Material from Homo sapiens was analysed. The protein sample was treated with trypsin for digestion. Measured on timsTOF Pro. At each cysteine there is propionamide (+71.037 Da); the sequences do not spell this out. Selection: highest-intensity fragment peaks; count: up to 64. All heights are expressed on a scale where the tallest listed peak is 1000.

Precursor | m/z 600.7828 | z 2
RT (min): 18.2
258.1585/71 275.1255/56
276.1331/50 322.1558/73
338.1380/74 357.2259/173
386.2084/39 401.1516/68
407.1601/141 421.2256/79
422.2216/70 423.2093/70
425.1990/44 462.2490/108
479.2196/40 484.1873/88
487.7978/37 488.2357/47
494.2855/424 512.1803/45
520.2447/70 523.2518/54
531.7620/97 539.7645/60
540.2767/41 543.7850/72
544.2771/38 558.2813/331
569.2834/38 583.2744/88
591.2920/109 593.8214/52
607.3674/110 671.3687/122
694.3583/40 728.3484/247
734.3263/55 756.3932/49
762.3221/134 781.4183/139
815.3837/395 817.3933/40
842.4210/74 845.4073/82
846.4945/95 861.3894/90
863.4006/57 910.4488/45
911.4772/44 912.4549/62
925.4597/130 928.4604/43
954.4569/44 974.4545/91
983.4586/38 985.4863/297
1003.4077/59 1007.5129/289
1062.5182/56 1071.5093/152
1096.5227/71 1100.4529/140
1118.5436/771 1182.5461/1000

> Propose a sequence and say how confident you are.
  EPECIHVM[Oxidation]R: 0.99

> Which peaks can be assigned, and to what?
258.1585,y2-CH4SO
322.1558,y2
338.1380,b3-H2O
357.2259,y3-CH4SO
421.2256,y3
423.2093,y6++
479.2196,y7-NH3++
494.2855,y4-CH4SO
512.1803,b4-H2O
558.2813,y4
607.3674,y5-CH4SO
671.3687,y5
762.3221,b6-H2O
781.4183,y6-CH4SO
845.4073,y6
861.3894,b7-H2O
974.4545,y7
1007.5129,y8-CH4SO
1071.5093,y8

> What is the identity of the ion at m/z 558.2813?
The peak at m/z 558.2813 comes from y4, that is, the last 4 residues (HVMR), charge 1+.

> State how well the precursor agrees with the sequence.
Using the theoretical m/z of 600.7786, one obtains an error of +6.9 ppm.